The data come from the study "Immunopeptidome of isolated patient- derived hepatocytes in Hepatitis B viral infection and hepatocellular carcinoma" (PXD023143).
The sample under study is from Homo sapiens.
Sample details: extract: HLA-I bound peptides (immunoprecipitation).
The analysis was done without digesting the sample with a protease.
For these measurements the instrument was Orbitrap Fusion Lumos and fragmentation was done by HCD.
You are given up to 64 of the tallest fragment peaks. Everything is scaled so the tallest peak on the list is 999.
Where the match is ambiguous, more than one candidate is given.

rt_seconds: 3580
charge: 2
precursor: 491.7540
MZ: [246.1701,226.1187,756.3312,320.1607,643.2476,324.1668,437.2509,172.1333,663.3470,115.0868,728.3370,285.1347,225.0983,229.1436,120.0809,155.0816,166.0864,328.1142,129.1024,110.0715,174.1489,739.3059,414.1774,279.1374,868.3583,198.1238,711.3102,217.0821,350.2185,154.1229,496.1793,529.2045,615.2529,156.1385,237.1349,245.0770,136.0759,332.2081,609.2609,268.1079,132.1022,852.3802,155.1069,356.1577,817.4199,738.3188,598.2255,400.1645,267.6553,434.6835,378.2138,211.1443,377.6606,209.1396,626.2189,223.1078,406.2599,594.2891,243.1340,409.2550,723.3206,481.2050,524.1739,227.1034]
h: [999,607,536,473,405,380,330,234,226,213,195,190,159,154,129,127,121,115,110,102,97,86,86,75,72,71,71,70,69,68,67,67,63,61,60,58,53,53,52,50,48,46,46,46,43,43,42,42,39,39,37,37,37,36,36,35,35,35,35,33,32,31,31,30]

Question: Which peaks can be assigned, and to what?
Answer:
166.0864  y1
223.1078  y2
320.1607  y3
225.0983  b2
324.1668  b3
437.2509  b4
267.6553  b5(2+)
663.3470  b6
817.4199  b8
409.2550  a4
350.2185  int HVL
110.0715  imm. H
120.0809  imm. F

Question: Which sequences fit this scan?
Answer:
1) SHVLPEPGF, probability 99%

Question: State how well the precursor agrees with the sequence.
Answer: Theoretical m/z = 491.7533, thus error = +1.5 ppm.

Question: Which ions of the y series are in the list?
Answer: y1, y2 and y3.